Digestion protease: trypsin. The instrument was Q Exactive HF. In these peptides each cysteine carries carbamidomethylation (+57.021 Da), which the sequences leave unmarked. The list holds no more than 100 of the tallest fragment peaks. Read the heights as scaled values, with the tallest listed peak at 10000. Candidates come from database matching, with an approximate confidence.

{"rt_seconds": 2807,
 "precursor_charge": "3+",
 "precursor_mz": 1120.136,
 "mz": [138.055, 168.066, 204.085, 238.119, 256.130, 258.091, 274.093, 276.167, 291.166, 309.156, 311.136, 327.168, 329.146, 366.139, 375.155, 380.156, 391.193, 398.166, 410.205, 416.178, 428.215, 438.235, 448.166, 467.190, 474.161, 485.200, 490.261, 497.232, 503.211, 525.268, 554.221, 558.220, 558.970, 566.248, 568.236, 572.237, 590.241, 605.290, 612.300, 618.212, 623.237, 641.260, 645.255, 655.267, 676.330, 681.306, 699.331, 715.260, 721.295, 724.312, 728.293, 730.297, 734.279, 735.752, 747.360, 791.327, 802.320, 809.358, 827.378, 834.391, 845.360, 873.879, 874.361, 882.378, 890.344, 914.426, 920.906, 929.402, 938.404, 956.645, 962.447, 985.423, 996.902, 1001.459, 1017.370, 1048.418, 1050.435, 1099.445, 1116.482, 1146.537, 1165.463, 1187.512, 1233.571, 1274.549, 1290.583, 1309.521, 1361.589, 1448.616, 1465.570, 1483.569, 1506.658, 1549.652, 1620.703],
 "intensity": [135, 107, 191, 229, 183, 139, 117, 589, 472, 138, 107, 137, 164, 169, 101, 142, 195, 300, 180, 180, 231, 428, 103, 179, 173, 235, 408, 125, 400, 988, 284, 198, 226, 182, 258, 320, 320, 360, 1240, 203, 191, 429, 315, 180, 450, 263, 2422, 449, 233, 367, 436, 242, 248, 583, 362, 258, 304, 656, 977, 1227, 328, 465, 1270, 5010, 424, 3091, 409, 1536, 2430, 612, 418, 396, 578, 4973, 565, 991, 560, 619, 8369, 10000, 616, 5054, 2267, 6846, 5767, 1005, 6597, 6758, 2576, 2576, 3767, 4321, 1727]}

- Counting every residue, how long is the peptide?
  The peptide has 38 residues.

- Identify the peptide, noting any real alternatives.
  SSPSGSSSSGSGTSADGSPASATSSSADSSQSSSFGSK (98%)

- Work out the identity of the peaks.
  SPA-H2O internal at 238.119, SPA internal at 256.130, y3 at 291.166, PASA internal at 327.168, SPSG internal at 329.146, b5-H2O at 398.166, b5 at 416.178, PASAT internal at 428.215, y4 at 438.235, b6-H2O at 485.200, b6 at 503.211, y5 at 525.268, b7-H2O at 572.237, b7 at 590.241, y6 at 612.300, y14²⁺ at 681.306, y7 at 699.331, y8 at 827.378, y18-H2O²⁺ at 845.360, b11-H2O at 890.344, y9 at 914.426, y20-H2O²⁺ at 929.402, y20²⁺ at 938.404, y10 at 1001.459, b13-H2O at 1048.418, y11-NH3 at 1099.445, y11 at 1116.482, y12 at 1187.512, y13 at 1274.549, y14 at 1361.589, y15 at 1448.616, b18-H2O at 1465.570, b18 at 1483.569, y16 at 1549.652, y17 at 1620.703

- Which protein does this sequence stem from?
  LsmAD domain-containing protein (TGVEG_231440, A0A125YIP5, Toxoplasma gondii), residues 553 to 590; the same sequence is also encoded elsewhere (other genes: 1).